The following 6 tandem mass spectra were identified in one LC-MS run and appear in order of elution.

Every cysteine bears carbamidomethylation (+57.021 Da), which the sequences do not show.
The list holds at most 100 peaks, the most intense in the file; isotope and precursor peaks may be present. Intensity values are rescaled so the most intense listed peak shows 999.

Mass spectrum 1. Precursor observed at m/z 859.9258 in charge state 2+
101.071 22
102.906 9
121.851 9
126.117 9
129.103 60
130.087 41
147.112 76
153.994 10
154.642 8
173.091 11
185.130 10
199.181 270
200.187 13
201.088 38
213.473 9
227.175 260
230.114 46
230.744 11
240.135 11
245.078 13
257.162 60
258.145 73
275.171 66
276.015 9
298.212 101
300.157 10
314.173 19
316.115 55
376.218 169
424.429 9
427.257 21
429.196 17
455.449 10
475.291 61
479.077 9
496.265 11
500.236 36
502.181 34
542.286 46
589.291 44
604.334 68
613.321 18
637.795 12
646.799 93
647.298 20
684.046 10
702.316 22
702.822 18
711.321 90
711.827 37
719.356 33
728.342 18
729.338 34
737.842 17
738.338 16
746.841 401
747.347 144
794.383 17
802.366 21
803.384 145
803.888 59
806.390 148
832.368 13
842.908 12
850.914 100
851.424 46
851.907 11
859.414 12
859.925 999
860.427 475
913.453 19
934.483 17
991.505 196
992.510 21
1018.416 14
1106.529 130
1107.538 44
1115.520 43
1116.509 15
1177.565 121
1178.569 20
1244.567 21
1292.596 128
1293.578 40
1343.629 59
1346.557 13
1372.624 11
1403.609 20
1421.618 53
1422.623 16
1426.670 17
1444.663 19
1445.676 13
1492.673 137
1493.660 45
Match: LLAEDADGKSDEVTQK - 99%
Mods: none | Mass error: +0.0 ppm | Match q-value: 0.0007 | Residues whose order the peaks leave open: none
Peaks accounted for: 859.925 is prec²⁺; 860.427 is prec²⁺+i; 746.841 is y14²⁺; 199.181 is a2; 227.175 is b2; 991.505 is y9; 376.218 is y3; 806.390 is y7; 803.384 is y15²⁺; 747.347 is y14²⁺+i; 1492.673 is y14; 1106.529 is y10; 1292.596 is y12; 1177.565 is y11; 298.212 is b3; 850.914 is prec-H2O²⁺; 646.799 is y12²⁺; 711.321 is y13²⁺; 147.112 is y1; 258.145 is y2-NH3; 604.334 is y5; 275.171 is y2; 475.291 is y4; 129.103 is y1-H2O; 257.162 is y2-H2O; 803.888 is y15²⁺+i; 1343.629 is b13; 316.115 is internal AED; 230.114 is internal TQ; 542.286 is b5; 589.291 is y11²⁺; 1107.538 is y10+i; 1115.520 is b11; 130.087 is y1-NH3; 201.088 is internal AE; 711.827 is y13²⁺+i; 719.356 is y6; 702.316 is y13-H2O²⁺; 101.071 is imm Q; 427.257 is b4; 992.510 is y9+i; 1244.567 is b12; 647.298 is y12²⁺+i; 1178.569 is y11+i; 1444.663 is b14; 913.453 is b9; 314.173 is internal LAE; 702.822 is y13-H2O²⁺+i; 728.342 is b7; 613.321 is b6; 794.383 is y15-H2O²⁺; 934.483 is y8; 737.842 is y14-H2O²⁺; 429.196 is internal LAED; 1426.670 is b14-H2O; 738.338 is y14-H2O²⁺+i; 245.078 is internal ED; 1445.676 is b14+i; 637.795 is y12-H2O²⁺; 173.091 is internal AE-CO; 185.130 is internal LA

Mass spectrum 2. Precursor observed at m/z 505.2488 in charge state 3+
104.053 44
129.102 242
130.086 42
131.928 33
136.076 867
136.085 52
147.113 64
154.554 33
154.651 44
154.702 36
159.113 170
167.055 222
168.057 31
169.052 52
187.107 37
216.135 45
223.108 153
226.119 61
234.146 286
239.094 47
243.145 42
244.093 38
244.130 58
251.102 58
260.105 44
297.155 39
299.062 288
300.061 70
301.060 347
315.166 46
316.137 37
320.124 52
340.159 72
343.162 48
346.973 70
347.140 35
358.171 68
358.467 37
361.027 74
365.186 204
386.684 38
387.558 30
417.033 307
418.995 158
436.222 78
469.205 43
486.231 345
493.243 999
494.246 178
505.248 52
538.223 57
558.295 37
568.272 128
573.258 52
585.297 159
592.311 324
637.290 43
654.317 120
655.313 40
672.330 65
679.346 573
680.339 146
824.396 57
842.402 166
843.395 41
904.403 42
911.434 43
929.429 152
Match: NKDQVSYSVGAMSK - 99%
Mods: none | Mass error: +0.2 ppm | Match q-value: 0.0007 | Residues whose order the peaks leave open: N1-K2
Peaks accounted for: 493.243 is y5; 136.076 is imm Y; 679.346 is y7; 486.231 is b4; 592.311 is y6; 234.146 is y2; 129.102 is y1-H2O; 365.186 is y3; 494.246 is y5+i; 159.113 is internal VS-CO; 842.402 is y8; 585.297 is b5; 223.108 is internal SY-CO; 929.429 is y9; 568.272 is b5-NH3; 654.317 is b6-H2O; 436.222 is y4; 340.159 is b3-H2O; 358.171 is b3; 672.330 is b6; 147.113 is y1; 226.119 is b2-NH3; 244.130 is internal KD; 251.102 is internal SY; 824.396 is y8-H2O; 505.248 is prec³⁺; 343.162 is internal DQV; 315.166 is internal QVS; 216.135 is y2-H2O; 104.053 is imm M; 260.105 is internal GAM; 911.434 is y9-H2O; 469.205 is b4-NH3; 243.145 is b2; 130.086 is y1-NH3; 904.403 is b8-H2O; 297.155 is internal QVS-H2O; 244.093 is internal DQ; 187.107 is internal VS; 347.140 is internal GAMS

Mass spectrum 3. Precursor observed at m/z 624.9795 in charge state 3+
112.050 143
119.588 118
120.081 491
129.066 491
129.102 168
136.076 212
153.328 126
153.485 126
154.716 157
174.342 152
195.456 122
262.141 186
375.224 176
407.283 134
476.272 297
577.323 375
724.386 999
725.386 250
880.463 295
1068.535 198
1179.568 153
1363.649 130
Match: AGADYVVESTGVFTTIDK - 90%
Mods: none | Mass error: +0.7 ppm | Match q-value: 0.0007 | Residues whose order the peaks leave open: A1-G2, A3-V12, D17-K18
Peaks accounted for: 724.386 is y6; 120.081 is imm F; 129.066 is b2; 577.323 is y5; 476.272 is y4; 725.386 is y6+i; 136.076 is imm Y; 262.141 is y2; 375.224 is y3; 129.102 is y1-H2O

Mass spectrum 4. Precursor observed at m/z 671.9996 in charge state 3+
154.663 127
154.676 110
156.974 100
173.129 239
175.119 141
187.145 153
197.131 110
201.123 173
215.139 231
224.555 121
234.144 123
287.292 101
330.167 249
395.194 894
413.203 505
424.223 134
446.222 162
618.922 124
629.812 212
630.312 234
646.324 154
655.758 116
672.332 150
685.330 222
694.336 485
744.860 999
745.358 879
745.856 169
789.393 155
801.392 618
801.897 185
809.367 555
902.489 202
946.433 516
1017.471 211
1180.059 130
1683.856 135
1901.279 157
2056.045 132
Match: [Gln->pyro-Glu]-QSLTLTELQAHYDEVQR - 99%
Mods: cyclisation to pyroglutamate on the N-terminus | Mass error: -1.7 ppm | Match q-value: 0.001 | Residues whose order the peaks leave open: Q1-T4, L8-Q9, D13-Q16
Peaks accounted for: 744.860 is y12²⁺; 395.194 is b4-H2O; 745.358 is y12²⁺+i; 801.392 is y13²⁺; 809.367 is y6; 946.433 is y7; 413.203 is b4; 694.336 is y11²⁺; 173.129 is internal SL-CO; 630.312 is y10²⁺+i; 215.139 is internal LT; 685.330 is y11-H2O²⁺; 629.812 is y10²⁺; 1017.471 is y8; 801.897 is y13²⁺+i; 201.123 is internal SL; 745.856 is y12²⁺+2i; 646.324 is y5; 187.145 is internal LT-CO; 175.119 is y1

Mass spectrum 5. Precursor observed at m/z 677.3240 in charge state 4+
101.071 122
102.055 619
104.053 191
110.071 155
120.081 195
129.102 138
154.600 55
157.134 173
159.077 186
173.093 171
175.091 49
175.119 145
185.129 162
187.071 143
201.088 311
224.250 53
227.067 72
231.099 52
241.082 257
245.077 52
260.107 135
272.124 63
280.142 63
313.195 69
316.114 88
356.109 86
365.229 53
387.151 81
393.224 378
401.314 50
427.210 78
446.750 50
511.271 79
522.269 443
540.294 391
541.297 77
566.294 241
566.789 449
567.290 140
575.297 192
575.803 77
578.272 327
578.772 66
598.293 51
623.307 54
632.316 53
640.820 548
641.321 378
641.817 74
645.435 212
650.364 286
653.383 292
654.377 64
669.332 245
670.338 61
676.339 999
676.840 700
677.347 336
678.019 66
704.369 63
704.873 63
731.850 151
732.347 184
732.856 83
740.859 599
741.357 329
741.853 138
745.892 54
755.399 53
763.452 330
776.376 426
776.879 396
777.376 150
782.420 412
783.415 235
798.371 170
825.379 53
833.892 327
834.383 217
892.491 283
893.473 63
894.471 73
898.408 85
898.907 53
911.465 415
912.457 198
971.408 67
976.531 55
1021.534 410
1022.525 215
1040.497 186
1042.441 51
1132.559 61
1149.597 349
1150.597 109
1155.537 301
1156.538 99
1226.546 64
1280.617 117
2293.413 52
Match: IAAHFLEEEDAEAMQEELKEAFR - 99%
Mods: none | Mass error: +1.0 ppm | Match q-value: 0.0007 | Residues whose order the peaks leave open: I1-A2, A3-H4, E12-A13, E20-F22
Peaks accounted for: 102.055 is imm E; 740.859 is y12²⁺; 640.820 is y10²⁺; 566.789 is y9-NH3²⁺; 522.269 is y4; 776.376 is y13²⁺; 911.465 is b8; 782.420 is b7; 1021.534 is y8; 776.879 is y13²⁺+i; 540.294 is b5; 641.321 is y10²⁺+i; 393.224 is b4; 1149.597 is y9; 763.452 is y6; 741.357 is y12²⁺+i; 833.892 is y14²⁺; 578.272 is b10²⁺; 201.088 is internal AE; 1155.537 is b10; 653.383 is b6; 650.364 is y5; 892.491 is y7; 566.294 is y9-H2O²⁺; 120.081 is imm F; 575.297 is y9²⁺; 104.053 is imm M; 1040.497 is b9; 159.077 is internal DA-CO; 732.347 is y12-NH3²⁺; 157.134 is a2; 173.093 is internal AE-CO; 185.129 is b2; 110.071 is imm H; 731.850 is y12-H2O²⁺; 777.376 is y13²⁺+2i; 175.119 is y1; 187.071 is internal DA; 567.290 is y9-NH3²⁺+i; 741.853 is y12²⁺+2i; 260.107 is internal MQ; 101.071 is imm Q; 1150.597 is y9+i; 1156.538 is b10+i; 316.114 is internal EDA; 898.408 is y15²⁺; 387.151 is internal QEE; 511.271 is y8²⁺; 427.210 is internal AAHF; 541.297 is b5+i; 575.803 is y9²⁺+i; 641.817 is y10²⁺+2i; 227.067 is internal ED-H2O; 578.772 is b10²⁺+i; 280.142 is internal AAH; 272.124 is internal AEA; 1132.559 is y9-NH3; 825.379 is y14-NH3²⁺; 365.229 is a4; 898.907 is y15²⁺+i; 245.077 is internal ED; 446.750 is y7²⁺

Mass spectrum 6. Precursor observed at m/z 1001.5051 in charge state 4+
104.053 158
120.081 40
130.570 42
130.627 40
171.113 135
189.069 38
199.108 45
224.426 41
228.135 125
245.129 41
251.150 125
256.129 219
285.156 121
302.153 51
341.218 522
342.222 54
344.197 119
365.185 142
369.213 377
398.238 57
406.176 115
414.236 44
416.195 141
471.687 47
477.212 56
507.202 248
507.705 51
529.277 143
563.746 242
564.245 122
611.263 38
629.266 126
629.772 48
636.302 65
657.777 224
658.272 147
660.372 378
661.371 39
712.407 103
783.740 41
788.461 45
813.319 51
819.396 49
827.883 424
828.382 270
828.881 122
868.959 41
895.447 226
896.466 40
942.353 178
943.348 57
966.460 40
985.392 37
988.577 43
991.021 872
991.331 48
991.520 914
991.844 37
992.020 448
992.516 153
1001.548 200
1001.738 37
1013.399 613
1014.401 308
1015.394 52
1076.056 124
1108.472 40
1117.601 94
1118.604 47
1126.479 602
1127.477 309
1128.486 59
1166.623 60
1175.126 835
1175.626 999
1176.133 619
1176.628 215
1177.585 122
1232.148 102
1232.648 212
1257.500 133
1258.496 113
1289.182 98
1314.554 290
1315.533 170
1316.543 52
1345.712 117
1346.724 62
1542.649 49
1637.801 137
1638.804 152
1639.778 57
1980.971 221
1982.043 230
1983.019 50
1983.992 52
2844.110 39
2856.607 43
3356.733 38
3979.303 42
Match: HLDNMSDEAIMGLNLPTGIPFVYELDESLKPVVSMK - 98%
Mods: none | Mass error: +2.1 ppm | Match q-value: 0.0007 | Residues whose order the peaks leave open: H1-L2, D3-M5, S6-D7, L13-L15, P16-I19, P20-F21, V22-L25, D26-E27, S28-L29, P31-V33, S34-K36
Peaks accounted for: 1175.626 is y21²⁺+i; 991.520 is y17²⁺+i; 991.021 is y17²⁺; 1175.126 is y21²⁺; 1176.133 is y21²⁺+2i; 1013.399 is b9; 1126.479 is b10; 341.218 is internal LNL; 992.020 is y17²⁺+2i; 827.883 is b15²⁺; 660.372 is y6; 369.213 is internal LPTG; 1127.477 is b10+i; 1014.401 is b9+i; 1314.554 is b12; 828.382 is b15²⁺+i; 507.202 is b9²⁺; 563.746 is b10²⁺; 657.777 is b12²⁺; 256.129 is internal PTG; 1176.628 is y21²⁺+3i; 1232.648 is y11; 942.353 is b8; 104.053 is imm M; 992.516 is y17²⁺+3i; 658.272 is b12²⁺+i; 365.185 is y3; 416.195 is internal MGLN; 171.113 is internal GL; 629.266 is b11²⁺; 228.135 is internal LN; 251.150 is b2; 564.245 is b10²⁺+i; 828.881 is b15²⁺+2i; 285.156 is internal GLN; 344.197 is internal PFV; 1117.601 is y20-H2O²⁺; 636.302 is internal PFVYE; 1166.623 is y21-NH3²⁺; 1128.486 is b10+2i; 398.238 is internal GLNL; 342.222 is internal LNL+i; 302.153 is internal IMG; 813.319 is b7; 507.705 is b9²⁺+i; 629.772 is b11²⁺+i; 471.687 is b8²⁺; 199.108 is internal PT; 788.461 is y7; 988.577 is y9; 783.740 is y21³⁺; 245.129 is internal PF; 868.959 is y15²⁺; 120.081 is imm F; 1108.472 is b10-H2O; 661.371 is y6+i; 189.069 is internal MG; 611.263 is b5

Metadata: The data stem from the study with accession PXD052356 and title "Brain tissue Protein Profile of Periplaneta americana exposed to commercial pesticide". Taxonomy: Periplaneta americana. Brain lysate in urea/thiourea buffer, TCEP/DTT reduction, trypsin digestion, desalting; EASY-nLC 1200 with PepMap C18 50 cm column, 60 min gradient; Q Exactive Plus Orbitrap, m/z 350-2000. Experimental condition: material: brain tissue; treatment: commercial pesticide (Laxman Rekha). The protease used was trypsin. Fragmentation | HCD.